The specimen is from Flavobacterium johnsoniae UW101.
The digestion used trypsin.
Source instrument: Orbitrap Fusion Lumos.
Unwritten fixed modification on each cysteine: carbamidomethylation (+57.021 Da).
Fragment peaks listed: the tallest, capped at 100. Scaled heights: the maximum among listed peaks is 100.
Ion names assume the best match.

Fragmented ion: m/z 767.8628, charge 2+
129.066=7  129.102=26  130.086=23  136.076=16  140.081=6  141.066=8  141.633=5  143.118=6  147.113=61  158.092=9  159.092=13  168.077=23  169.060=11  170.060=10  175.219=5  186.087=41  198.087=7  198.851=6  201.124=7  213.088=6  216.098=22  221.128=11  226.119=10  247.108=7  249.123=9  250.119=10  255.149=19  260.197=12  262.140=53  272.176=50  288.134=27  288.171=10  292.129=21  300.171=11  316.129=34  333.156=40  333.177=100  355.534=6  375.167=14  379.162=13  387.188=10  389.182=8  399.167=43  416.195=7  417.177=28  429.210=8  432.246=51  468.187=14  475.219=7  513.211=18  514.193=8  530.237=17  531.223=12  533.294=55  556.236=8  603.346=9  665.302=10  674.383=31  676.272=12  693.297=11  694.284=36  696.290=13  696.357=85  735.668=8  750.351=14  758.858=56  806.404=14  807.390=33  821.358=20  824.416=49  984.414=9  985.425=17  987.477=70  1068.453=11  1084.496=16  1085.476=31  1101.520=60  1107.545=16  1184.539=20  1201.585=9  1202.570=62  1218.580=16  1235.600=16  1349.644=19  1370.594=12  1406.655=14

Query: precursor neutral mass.
Take the m/z, subtract 1.00728, multiply what remains by 2, and you get 1533.711 Da.

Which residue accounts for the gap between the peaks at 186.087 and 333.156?
Gap of 147.069 observed, consistent with residue mass 147.068 for phenylalanine (F).

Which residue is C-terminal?
Residue: lysine (K).

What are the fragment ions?
y1 +K 147.11
y2 +D 262.14
y3 +A 333.18
y4 +V 432.25
y5 +T 533.29
y6 +Y 696.36
y7 +Q 824.42
y8 +Y 987.48
y9 +N 1101.52
y11 +FT 1349.64
y12 +G 1406.66
b2 +QG 186.09
b3 +F 333.16
y1-H2O 129.10
y1-NH3 130.09
y7-H2O 806.40
y7-NH3 807.39
y9-NH3 1084.50
b2-H2O 168.08
b2-NH3 169.06
b3-NH3 316.13
b4-H2O 416.20
b4-NH3 417.18
b5-H2O 530.24
b5-NH3 531.22
b6-H2O 693.30
b6-NH3 694.28
b7-H2O 821.36
b8-H2O 984.41
b9-H2O 1085.48
b10-H2O 1184.54
b12-H2O 1370.59
a2 158.09
p-H2O(2+) 758.86
internal TN-H2O 198.09
internal TV 201.12
internal TN 216.10
internal FT-CO 221.13
internal FT 249.12
internal YQ 292.13
internal TNY 379.16
internal TVAD 387.19
immonium Y 136.08

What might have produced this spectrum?
QGFTNYQYTVADK (99%)

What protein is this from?
Type 9 secretion system plug protein N-terminal domain-containing protein (Fjoh_1759, A5FJ36), residues 357 to 369.